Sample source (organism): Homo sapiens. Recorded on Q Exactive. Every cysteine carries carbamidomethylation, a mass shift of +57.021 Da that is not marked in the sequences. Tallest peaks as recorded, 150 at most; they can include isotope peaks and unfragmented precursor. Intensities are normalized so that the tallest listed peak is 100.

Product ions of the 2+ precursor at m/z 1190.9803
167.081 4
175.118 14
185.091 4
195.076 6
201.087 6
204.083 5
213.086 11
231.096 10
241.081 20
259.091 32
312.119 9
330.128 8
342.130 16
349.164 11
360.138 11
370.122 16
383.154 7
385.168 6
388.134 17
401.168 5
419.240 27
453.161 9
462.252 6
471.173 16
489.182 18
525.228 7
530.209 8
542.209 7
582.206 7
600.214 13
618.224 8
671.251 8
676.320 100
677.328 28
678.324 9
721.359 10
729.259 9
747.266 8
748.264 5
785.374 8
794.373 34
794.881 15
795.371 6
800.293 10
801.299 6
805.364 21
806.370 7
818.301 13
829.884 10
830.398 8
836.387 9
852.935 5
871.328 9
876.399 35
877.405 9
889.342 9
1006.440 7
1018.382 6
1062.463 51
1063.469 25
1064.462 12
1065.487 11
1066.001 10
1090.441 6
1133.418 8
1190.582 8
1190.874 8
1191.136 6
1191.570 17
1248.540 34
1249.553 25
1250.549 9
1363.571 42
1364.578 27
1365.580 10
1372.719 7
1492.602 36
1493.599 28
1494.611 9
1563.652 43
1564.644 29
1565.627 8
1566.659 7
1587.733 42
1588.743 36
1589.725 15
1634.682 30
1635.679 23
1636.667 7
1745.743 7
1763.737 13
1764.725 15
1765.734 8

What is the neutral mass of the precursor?
The m/z less the proton mass (1.00728), all multiplied by 2, is 2379.946 Da.

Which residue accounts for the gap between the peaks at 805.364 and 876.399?
The step is 71.035; alanine (A) has residue mass 71.037 and matches it.

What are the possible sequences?
ETEEEEAAEDWGEAEPCPFR - very strong, 99%

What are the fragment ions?
175.118 y1+, 419.240 y3+, 676.320 y5+, 805.364 y6+, 876.399 y7+, 1062.463 y9+, 1248.540 y10+, 1363.571 y11+, 1492.602 y12+, 1563.652 y13+, 1634.682 y14+, 1763.737 y15+, 231.096 b2+, 360.138 b3+, 489.182 b4+, 618.224 b5+, 747.266 b6+, 818.301 b7+, 889.342 b8+, 1018.382 b9+, 1133.418 b10+, 213.086 b2-H2O+, 342.130 b3-H2O+, 471.173 b4-H2O+, 600.214 b5-H2O+, 729.259 b6-H2O+, 800.293 b7-H2O+, 871.328 b8-H2O+, 201.087 int EA, 241.081 int EE-H2O, 259.091 int EE, 312.119 int EEA-H2O, 330.128 int EEA, 370.122 int EEE-H2O, 388.134 int EEE, 401.168 int EEAA, 677.328 y5+ isotope, 678.324 y5+ 2nd isotope, 748.264 b6+ isotope, 801.299 b7-H2O+ isotope, 806.370 y6+ isotope, 877.405 y7+ isotope, 1063.469 y9+ isotope, 1064.462 y9+ 2nd isotope, 1249.553 y10+ isotope, 1250.549 y10+ 2nd isotope, 1364.578 y11+ isotope, 1365.580 y11+ 2nd isotope, 1493.599 y12+ isotope, 1494.611 y12+ 2nd isotope, 1564.644 y13+ isotope, 1565.627 y13+ 2nd isotope, 1635.679 y14+ isotope, 1636.667 y14+ 2nd isotope, 1764.725 y15+ isotope, 1765.734 y15+ 2nd isotope

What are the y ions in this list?
y1, y3, y5, y6, y7, y9, y10, y11, y12, y13, y14 and y15.